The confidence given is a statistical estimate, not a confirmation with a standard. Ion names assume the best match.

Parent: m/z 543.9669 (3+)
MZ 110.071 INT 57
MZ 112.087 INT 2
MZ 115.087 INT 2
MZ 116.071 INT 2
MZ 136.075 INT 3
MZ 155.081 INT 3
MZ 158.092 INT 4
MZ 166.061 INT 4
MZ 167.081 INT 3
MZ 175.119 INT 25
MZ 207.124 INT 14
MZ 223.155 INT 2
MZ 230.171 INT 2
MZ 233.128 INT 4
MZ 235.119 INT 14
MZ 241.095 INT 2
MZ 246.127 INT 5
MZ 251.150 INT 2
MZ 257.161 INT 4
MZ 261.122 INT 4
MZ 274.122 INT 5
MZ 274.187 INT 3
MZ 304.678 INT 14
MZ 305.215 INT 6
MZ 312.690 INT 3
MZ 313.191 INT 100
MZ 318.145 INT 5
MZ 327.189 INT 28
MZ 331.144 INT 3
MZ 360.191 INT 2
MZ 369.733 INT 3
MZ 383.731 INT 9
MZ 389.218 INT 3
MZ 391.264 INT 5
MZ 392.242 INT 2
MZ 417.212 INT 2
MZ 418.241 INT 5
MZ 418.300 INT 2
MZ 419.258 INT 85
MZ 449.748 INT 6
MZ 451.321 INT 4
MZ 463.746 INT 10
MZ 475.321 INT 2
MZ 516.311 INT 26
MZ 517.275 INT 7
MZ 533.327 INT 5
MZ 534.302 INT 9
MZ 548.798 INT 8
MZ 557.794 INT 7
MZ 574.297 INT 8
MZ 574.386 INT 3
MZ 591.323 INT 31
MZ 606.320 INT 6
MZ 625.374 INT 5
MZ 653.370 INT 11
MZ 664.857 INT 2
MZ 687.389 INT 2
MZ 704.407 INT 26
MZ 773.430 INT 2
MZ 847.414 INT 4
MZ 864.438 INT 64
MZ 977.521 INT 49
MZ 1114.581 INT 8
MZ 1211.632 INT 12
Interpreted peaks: 110.071 imm. H | 112.087 imm. R-17 | 136.075 imm. Y | 155.081 int(GP) | 158.092 y1-17 | 175.119 y1 | 207.124 int(PH-28) | 223.155 int(HL-28) | 233.128 int(PY-28) | 235.119 int(PH) | 246.127 int(LC(cam)-28) | 251.150 int(HL) | 257.161 y2-17 | 261.122 int(PY) | 274.122 int(LC(cam)) | 274.187 y2 | 305.215 cleaved tag | 318.145 int(GPY) | 327.189 b3^2 | 331.144 int(C(cam)LG) | 360.191 int(PYV) | 383.731 b4^2 | 391.264 a1 | 417.212 int(GPYV) | 419.258 b1 | 463.746 b5^2 | 516.311 b2 | 517.275 y4-17 | 534.302 y4 | 548.798 b7^2 | 557.794 y9^2 | 574.297 y5-17 | 591.323 y5 | 606.320 y10^2 | 625.374 a3 | 653.370 b3 | 704.407 y6 | 847.414 y7-17 | 864.438 y7 | 977.521 y8 | 1114.581 y9 | 1211.632 y10
Shortlist:
  (tmtpro)-NPHLC(cam)LGPYVR, very high, 99%
Theoretical neutral mass: 1628.8782 Da
Intensity explained: 77%
Protein: TAF6-like RNA polymerase II p300/CBP-associated factor-associated factor 65 kDa subunit 6L (TAF6L, Q9Y6J9)
Residues: 226-236
Order not shown by the fragments: P8-Y9

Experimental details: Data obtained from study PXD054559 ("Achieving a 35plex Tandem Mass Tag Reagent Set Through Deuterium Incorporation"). Sample: Homo sapiens. Recorded for this sample: material: cells. The enzyme used for digestion was trypsin. Dissociation method: HCD.